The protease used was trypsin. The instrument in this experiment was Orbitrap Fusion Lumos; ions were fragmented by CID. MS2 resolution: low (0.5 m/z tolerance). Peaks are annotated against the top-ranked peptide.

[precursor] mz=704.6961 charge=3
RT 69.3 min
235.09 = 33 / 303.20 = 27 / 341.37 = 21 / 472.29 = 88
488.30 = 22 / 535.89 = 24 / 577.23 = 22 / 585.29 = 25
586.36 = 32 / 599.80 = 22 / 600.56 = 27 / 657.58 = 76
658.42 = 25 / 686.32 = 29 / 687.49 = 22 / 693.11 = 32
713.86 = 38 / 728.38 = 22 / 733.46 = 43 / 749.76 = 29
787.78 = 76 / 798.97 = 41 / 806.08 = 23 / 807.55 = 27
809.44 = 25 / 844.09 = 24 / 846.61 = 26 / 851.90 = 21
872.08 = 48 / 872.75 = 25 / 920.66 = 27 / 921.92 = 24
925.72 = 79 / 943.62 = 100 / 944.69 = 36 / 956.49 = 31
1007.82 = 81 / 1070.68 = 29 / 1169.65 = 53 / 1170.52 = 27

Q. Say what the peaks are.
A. 943.62 y8 | 472.29 y8^2 | 925.72 y15^2 | 657.58 y11^2 | 787.78 y13^2 | 1169.65 b9 | 733.46 y6 | 713.86 y12^2 | 944.69 y8 iso1 | 235.09 a2 | 686.32 b5 | 1070.68 b8 | 1170.52 b9 iso1 | 303.20 y2 | 846.61 y7 | 585.29 b9^2 | 535.89 b8^2 | 577.23 y4 | 599.80 y10^2 | 851.90 y14^2

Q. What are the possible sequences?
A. DFFEFLDRVPLGVC[+57.0215]NKR [99%]

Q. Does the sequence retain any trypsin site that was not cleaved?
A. The chain stayed uncut after R8 and K16, which makes 2.

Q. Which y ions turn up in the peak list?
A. y2, y4, y6, y7, y8, y10, y11, y12, y13, y14 and y15.

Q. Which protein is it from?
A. DNA polymerase III subunit alpha (dnaE, U1GIW5), residues 893 to 909; number of other genes with the same peptide: 1.